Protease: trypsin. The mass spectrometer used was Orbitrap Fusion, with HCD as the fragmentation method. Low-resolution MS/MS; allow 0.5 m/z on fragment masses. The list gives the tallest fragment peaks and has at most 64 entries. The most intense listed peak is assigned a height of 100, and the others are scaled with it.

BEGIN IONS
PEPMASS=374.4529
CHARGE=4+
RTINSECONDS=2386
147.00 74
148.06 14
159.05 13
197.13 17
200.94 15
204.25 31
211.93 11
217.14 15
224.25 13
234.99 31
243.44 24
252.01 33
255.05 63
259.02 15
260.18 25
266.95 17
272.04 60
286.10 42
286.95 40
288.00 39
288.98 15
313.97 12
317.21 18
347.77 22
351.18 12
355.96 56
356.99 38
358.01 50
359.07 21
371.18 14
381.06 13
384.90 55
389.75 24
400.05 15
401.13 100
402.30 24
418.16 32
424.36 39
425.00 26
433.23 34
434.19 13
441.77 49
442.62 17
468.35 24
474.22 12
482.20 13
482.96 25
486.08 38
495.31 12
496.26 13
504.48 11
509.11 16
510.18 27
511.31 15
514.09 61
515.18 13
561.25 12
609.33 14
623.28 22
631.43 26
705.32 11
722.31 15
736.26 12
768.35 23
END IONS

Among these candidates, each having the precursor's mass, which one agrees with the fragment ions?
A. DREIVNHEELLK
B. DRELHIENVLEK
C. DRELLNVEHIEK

A, DREIVNHEELLK. Matched ions (b and y): 12 for A, 7 for B and 8 for C.

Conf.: 99%
Interpreted peaks: y1 at 147.00, b2-NH3 at 255.05, y2 at 260.18, b2 at 272.04, y6^2 at 384.90, b3 at 401.13, b3 iso1 at 402.30, y7^2 at 441.77, b4 at 514.09, b4 iso1 at 515.18, y5 at 631.43, y6 at 768.35